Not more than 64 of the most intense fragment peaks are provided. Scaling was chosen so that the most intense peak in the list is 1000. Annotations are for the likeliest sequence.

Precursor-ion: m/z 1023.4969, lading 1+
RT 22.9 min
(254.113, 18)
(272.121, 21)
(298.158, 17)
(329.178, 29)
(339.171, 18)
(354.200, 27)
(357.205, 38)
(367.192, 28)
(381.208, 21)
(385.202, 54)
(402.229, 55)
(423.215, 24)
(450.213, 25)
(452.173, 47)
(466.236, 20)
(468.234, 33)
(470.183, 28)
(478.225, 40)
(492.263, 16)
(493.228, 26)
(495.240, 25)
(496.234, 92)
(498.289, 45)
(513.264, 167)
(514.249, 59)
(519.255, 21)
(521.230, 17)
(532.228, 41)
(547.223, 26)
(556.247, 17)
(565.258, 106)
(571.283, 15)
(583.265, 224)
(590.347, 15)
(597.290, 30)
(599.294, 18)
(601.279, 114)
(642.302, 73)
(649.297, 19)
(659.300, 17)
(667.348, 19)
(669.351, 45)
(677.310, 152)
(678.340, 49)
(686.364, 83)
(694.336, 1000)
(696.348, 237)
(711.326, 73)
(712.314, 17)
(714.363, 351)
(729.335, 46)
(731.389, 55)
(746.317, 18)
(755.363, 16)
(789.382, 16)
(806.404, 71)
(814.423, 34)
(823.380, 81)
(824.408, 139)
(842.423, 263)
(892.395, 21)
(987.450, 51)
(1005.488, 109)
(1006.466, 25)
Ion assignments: 597.290 y5, 694.336 y6, 823.380 y7, 514.249 b5, 601.279 b6, 714.363 b7, 842.423 b8, 493.228 y4-NH3, 677.310 y6-NH3, 892.395 y8-H2O, 496.234 b5-H2O, 583.265 b6-H2O, 696.348 b7-H2O, 824.408 b8-H2O, 686.364 a7, 814.423 a8, 1005.488 precursor-H2O, 1006.466 precursor-NH3, 254.113 int. PSS-H2O, 272.121 int. PSS, 329.178 int. SLQ, 385.202 int. PSSL, 513.264 int. PSSLQ
Match: LSEPSSLQY
Confidence in the match: high
Monoisotopic mass: 1022.4920 Da; Precursor error: -2.4 ppm; Explained intensity: 71%; Bonds covered: 7 of 8

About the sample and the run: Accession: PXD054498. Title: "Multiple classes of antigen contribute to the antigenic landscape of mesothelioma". Biological source: Homo sapiens. Sample details: material: pleural effusion cells; clinical group: epithelioid malignant pleural mesothelioma; extract: HLA class I peptides (W6/32 immunoprecipitation). Keep in mind that nobody digested this sample with a protease before measuring it. Run on Bruker Daltonics timsTOF series.